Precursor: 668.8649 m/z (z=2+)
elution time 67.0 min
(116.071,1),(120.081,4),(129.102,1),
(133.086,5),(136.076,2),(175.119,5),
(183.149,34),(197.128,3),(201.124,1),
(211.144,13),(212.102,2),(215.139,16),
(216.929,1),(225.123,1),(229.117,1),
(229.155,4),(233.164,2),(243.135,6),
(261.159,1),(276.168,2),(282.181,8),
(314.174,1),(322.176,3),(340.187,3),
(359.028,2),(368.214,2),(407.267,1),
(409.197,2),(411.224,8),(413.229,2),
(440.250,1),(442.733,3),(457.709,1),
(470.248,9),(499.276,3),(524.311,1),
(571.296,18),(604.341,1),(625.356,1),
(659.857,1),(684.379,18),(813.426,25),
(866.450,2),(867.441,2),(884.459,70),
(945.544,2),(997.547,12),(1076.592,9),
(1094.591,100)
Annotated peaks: 175.119 = y1, 276.168 = y2, 413.229 = y3, 470.248 = y4, 571.296 = y5, 684.379 = y6, 813.426 = y7, 884.459 = y8, 442.733 = y8++, 997.547 = y9, 499.276 = y9++, 1094.591 = y10, 604.341 = y11++, 243.135 = b2, 340.187 = b3, 524.311 = b5, 866.450 = y8-H2O, 867.441 = y8-NH3, 1076.592 = y10-H2O, 225.123 = b2-H2O, 322.176 = b3-H2O, 215.139 = a2, 659.857 = parent-H2O++, 183.149 = int LP-CO, 211.144 = int LP, 282.181 = int PIA, 314.174 = int IAE, 411.224 = int PIAE, 625.356 = int PIAELT
Ranked matches: {"ELPIAELTGHTR": "99%"}
Mods: none
Formula: C58H97N17O19
Bond coverage: 11 of 11
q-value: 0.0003
Source protein: WD repeat-containing protein 26 (WDR26, Q9H7D7)

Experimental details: The origin of the sample is Homo sapiens. Experimental condition: extract: MHC class I immunoprecipitated peptides. Digestion: none; peptides measured without protease treatment. Acquisition was done on orbitrap.